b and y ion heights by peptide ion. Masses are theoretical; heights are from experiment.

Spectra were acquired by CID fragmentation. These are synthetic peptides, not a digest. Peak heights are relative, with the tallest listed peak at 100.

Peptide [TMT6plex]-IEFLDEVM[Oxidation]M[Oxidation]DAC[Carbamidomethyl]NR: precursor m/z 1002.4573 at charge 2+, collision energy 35
343.2543 8 b1
472.2969 21 b2
520.2296 71 y4
619.3653 12 b3
635.2566 4 y5
732.4493 17 b4
782.2920 8 y6
847.4763 100 b5
929.3274 21 y7
976.5189 29 b6
1028.3958 8 y8
1075.5873 29 b7
1157.4384 42 y9
1222.6227 12 b8
1272.4653 12 y10
1369.6581 4 b9
1385.5494 4 y11
1484.6851 38 b10
1532.6178 17 y12
1555.7222 4 b11
1661.6604 8 y13

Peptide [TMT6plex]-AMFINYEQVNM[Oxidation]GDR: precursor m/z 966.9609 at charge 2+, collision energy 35
290.1459 1 y2
301.2073 30 b1
347.1674 5 y3
432.2478 65 b2
494.2028 7 y4
579.3162 100 b3
608.2457 24 y5
692.4003 96 b4
707.3141 20 y6
751.3406 2 y12^2
806.4432 86 b5
816.8609 2 y13^2
835.3727 54 y7
969.5065 17 b6
1098.5492 93 b7
1127.4786 34 y9
1226.6077 46 b8
1241.5215 79 y10
1325.6761 86 b9
1354.6056 54 y11
1439.7190 26 b10
1501.6740 44 y12
1586.7544 7 b11
1632.7145 37 y13
1643.7759 2 b12
1758.8029 79 b13

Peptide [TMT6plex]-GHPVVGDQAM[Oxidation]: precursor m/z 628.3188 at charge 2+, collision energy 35
237.0903 10 y2
287.1917 3 b1
360.2237 10 b5^2
365.1489 6 y3
388.7345 3 b6^2
424.2506 48 b2
446.2479 23 b7^2
480.1759 4 y4
510.2772 90 b8^2
521.3033 3 b3
537.1973 39 y5
545.7958 100 b9^2
620.3718 41 b4
636.2657 13 y6
719.4402 69 b5
735.3342 1 y7
776.4617 11 b6
832.3869 39 y8
891.4886 29 b7
1019.5472 17 b8
1090.5842 12 b9

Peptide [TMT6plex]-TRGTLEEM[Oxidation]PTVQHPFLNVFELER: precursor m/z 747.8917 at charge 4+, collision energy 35
417.2456 7 y3
444.2610 7 b6^2
508.7823 7 b7^2
546.2882 7 y4
575.9645 33 b13^3
576.9738 7 y14^3
582.3000 15 b8^2
608.3155 7 b14^3
632.3402 85 y10^2
657.3383 26 b15^3
658.3365 4 y16^3
681.3503 11 b10^2
693.3566 30 y5
695.0330 26 b16^3
700.8697 11 y11^2
730.8845 19 b11^2
766.0701 15 b18^3
792.4250 11 y6
794.9138 100 b12^2
815.0929 4 b19^3
858.1071 11 b20^3
863.4432 85 b13^2
864.9570 22 y14^2
906.4680 30 y7
913.4834 11 y15^2
938.8160 7 b22^3
987.0011 4 y16^2
1019.5520 30 y8
1166.6205 11 y9
1263.6732 56 y10
1588.8202 4 b12

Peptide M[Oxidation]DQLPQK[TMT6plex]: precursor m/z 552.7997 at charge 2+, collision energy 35
263.0696 3 b2
376.2757 8 y1
391.1282 14 b3
421.7685 2 y5^2
479.2820 2 y6^2
504.2122 62 b4
601.3871 100 y3
714.4711 8 y4
729.3236 3 b6
842.5297 1 y5

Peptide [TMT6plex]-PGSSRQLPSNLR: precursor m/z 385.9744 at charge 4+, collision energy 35
175.1190 9 y1
288.2030 22 y2
293.6690 38 y5^2
328.5297 4 y8^3
350.2110 4 y6^2
357.5403 7 y9^3
357.7084 7 b5^2
402.2459 36 y3
405.5582 2 y11^3
414.2403 5 y7^2
421.7377 15 b6^2
471.2765 9 b3
478.2798 100 b7^2
489.2780 36 y4
492.2909 2 y8^2
526.8062 5 b8^2
535.8069 4 y9^2
570.3221 15 b9^2
586.3307 25 y5
627.3436 7 b10^2

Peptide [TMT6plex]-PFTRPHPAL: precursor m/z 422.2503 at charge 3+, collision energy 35
203.1390 1 y2
300.1918 20 y3
345.7059 2 y6^2
366.2237 2 b4^2
469.7640 5 y8^2
474.2914 1 b2
483.2796 100 b6^2
531.8060 2 b7^2
567.3245 17 b8^2

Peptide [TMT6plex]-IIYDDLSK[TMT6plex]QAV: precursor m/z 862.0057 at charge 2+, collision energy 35
343.2543 29 b1
456.3383 30 b2
619.4017 12 b3
674.4398 12 y4
690.8823 1 y10^2
703.9184 42 b8^2
734.4286 73 b4
761.4719 18 y5
767.9477 92 b9^2
803.4662 100 b10^2
849.4556 57 b5
874.5559 51 y6
962.5396 12 b6
989.5829 60 y7
1049.5717 7 b7
1104.6099 19 y8
1267.6731 38 y9
1380.7572 28 y10
1406.8296 2 b8

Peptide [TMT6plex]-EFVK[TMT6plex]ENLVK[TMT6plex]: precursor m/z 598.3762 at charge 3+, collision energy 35
188.6415 3 y1^2
359.2128 30 b1
376.2757 81 y1
475.3441 68 y2
481.8074 31 b4^2
506.2812 20 b2
546.3287 70 b5^2
588.4282 55 y3
603.3502 36 b6^2
605.3496 19 b3
644.4236 27 y7^2
659.8922 72 b7^2
702.4711 52 y4
709.4264 63 b8^2
717.9579 100 y8^2
831.5137 23 y5
962.6075 2 b4
1091.6501 3 b5
1188.7716 3 y6
1318.7771 3 b7
1417.8456 3 b8

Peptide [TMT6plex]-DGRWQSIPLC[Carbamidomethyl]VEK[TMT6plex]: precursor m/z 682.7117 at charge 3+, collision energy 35
279.6635 12 b3^2
345.1971 19 b1
372.7032 5 b4^2
376.2757 55 y1
382.7123 6 y4^2
402.2186 3 b2
436.7325 12 b5^2
480.2485 35 b6^2
487.7808 30 y6^2
505.3183 72 y2
536.7905 80 b7^2
544.3228 6 y7^2
558.3197 5 b3
585.3169 46 b8^2
587.8388 2 y8^2
604.3867 54 y3
641.8589 47 b9^2
651.8681 31 y9^2
721.8742 49 b10^2
744.3990 4 b4
764.4174 65 y4
771.4084 16 b11^2
822.9583 4 y11^2
835.9297 17 b12^2
851.4691 61 y12^2
872.4576 5 b5
877.5015 21 y5
959.4896 13 b6
974.5542 100 y6
1072.5737 38 b7
1087.6383 3 y7
1174.6703 3 y8
1282.7106 3 b9
1442.7412 1 b10
1541.8096 1 b11